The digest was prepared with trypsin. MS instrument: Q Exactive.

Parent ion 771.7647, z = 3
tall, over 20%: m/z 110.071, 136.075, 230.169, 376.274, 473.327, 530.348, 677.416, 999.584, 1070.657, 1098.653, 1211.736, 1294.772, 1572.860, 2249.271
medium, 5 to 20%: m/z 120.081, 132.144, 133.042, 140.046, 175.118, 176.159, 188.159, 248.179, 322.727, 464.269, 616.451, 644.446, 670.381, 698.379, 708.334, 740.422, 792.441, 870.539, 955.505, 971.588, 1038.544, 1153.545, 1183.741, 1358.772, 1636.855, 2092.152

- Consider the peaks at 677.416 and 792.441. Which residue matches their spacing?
  Here the gap is 115.025, a match for aspartate (D) with its residue mass of 115.027.

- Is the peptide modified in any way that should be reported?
  Yes, the peptide has a TMT 6/10/11-plex tag on the N-terminus, a TMT 6/10/11-plex tag on K2, oxidation on M8 and a TMT 6/10/11-plex tag on K14.

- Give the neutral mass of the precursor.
  2312.272 Da, obtained as 3 × (m/z − 1.00728).

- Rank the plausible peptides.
  (+229.16)-GK(+229.16)PEEVLM(+15.99)YDFGPK(+229.16)
Assignment confidence: 99%

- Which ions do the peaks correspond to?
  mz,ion
120.081,immonium F
136.075,immonium Y
230.169,tag ion
322.727,b2++
376.274,y1+
473.327,y2+
530.348,y3+
616.451,a2+
644.446,b2+
677.416,y4+
792.441,y5+
870.539,b4+
955.505,y6+
971.588,a5+
999.584,b5+
1038.544,y7-CH4SO+
1070.657,a6+
1098.653,b6+
1183.741,a7+
1211.736,b7+
1294.772,b8-CH4SO+
1358.772,b8+
1572.860,b10-CH4SO+
1636.855,b10+

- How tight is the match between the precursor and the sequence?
  The calculated m/z equals 771.7638; accordingly, the error equals +1.2 ppm.

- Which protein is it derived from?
  Methyltransferase type 11 domain-containing protein (NEMVEDRAFT_v1g178601, A7RJ18), residues 50 to 63.

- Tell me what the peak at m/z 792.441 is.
  The signal at m/z 792.441 is annotated y5+: the last 5 residues (DFGPK), charge 1+.

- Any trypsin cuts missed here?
  Zero missed sites.